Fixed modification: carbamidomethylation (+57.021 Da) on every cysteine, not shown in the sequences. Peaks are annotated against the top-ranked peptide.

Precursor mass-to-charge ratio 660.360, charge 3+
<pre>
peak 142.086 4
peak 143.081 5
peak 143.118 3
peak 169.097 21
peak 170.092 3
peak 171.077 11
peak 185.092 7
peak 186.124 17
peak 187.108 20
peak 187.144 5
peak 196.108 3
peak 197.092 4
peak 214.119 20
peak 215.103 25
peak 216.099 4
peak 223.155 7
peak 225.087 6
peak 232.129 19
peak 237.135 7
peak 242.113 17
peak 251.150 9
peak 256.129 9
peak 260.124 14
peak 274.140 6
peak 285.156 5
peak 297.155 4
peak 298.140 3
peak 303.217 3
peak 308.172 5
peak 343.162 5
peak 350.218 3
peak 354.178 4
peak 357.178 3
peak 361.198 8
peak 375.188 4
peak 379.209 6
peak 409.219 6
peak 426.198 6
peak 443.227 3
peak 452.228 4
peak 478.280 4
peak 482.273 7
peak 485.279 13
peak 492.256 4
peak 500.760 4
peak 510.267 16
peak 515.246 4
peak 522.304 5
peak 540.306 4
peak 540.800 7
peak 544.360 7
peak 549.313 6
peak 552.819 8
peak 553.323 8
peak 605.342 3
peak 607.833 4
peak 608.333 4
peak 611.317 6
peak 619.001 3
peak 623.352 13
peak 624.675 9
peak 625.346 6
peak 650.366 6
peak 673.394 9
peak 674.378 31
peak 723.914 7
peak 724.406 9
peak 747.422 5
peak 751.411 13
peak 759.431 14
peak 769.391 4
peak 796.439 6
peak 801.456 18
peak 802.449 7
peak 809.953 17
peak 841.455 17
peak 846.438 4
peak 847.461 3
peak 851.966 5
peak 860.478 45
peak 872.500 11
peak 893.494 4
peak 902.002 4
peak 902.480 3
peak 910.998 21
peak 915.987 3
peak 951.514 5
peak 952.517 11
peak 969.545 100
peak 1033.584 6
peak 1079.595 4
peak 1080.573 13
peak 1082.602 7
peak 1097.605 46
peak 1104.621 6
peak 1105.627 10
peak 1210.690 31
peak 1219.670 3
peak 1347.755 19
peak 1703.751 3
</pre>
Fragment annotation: -
Sequences that fit: no confident match

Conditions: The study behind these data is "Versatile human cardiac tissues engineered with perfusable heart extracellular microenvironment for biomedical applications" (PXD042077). Species of origin: Sus scrofa domesticus. Sample details: material: decellularized heart extracellular matrix hydrogel. Digest: trypsin. Instrument and fragmentation method: Q Exactive HF, HCD.